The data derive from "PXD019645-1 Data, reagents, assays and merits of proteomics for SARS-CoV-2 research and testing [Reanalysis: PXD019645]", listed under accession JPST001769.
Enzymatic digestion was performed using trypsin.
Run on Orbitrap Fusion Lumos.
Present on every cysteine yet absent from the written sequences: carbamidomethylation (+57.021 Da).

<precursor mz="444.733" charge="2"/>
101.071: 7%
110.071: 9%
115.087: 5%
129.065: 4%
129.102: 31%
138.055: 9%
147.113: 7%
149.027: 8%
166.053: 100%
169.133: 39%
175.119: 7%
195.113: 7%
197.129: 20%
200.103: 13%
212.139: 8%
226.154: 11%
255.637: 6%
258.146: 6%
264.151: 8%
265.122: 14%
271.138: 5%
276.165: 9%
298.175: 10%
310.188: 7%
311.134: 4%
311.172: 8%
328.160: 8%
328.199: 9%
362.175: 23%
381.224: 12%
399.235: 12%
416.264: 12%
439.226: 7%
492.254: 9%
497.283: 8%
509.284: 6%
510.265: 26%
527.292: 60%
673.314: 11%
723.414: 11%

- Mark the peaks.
  166.053 -> y1; 265.122 -> y2; 362.175 -> y3; 328.199 -> b3; 399.235 -> b4; 527.292 -> b5; 264.151 -> b5²⁺; 723.414 -> b7; 298.175 -> y3-CH4SO; 310.188 -> b3-H2O; 311.172 -> b3-NH3; 381.224 -> b4-H2O; 509.284 -> b5-H2O; 510.265 -> b5-NH3; 255.637 -> b5-NH3²⁺; 169.133 -> internal-PV-CO; 197.129 -> internal-PV; 200.103 -> internal-AQ; 271.138 -> internal-AQA; 328.160 -> internal-QAQ; 101.071 -> imm Q

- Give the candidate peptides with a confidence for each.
  1. KAQAQPVM(+15.99): 99%